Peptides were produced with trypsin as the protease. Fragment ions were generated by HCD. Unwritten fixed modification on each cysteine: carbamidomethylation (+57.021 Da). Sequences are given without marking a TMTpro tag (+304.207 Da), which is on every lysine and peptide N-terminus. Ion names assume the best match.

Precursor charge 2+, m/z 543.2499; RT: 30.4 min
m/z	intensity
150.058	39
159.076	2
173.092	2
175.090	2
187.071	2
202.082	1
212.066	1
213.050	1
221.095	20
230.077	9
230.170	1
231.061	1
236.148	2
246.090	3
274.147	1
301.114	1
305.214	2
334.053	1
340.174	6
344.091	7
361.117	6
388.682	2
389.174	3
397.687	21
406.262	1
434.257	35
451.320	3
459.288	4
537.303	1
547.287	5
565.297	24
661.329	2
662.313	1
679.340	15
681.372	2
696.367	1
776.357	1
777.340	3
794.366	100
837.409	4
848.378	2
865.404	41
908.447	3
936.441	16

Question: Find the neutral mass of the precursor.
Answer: Applying (m/z − 1.00728) × 2 yields 1084.485 Da.

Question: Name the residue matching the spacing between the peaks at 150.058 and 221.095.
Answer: The step is 71.037; alanine (A) has residue mass 71.037 and matches it.

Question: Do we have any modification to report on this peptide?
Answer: Modifications to report: none.

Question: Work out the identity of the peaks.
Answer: b4 at 794.37, b5 at 865.40, y1 at 150.06, b1 at 434.26, b2 at 565.30, y2 at 221.10, b6 at 936.44, b3 at 679.34, internal-ND at 230.08, internal-MND at 361.12, b2-H2O at 547.29, a5 at 837.41, b4-NH3 at 777.34, a6 at 908.45, internal-MN at 246.09, b3-H2O at 661.33, b5-NH3 at 848.38, tag ion at 305.21, internal-DA at 187.07, internal-DA-CO at 159.08, a1 at 406.26, b3-NH3 at 662.31, b4-H2O at 776.36, a2 at 537.30, internal-NDA at 301.11, internal-ND-CO at 202.08

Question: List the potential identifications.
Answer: {"EMNDAAM": 0.99}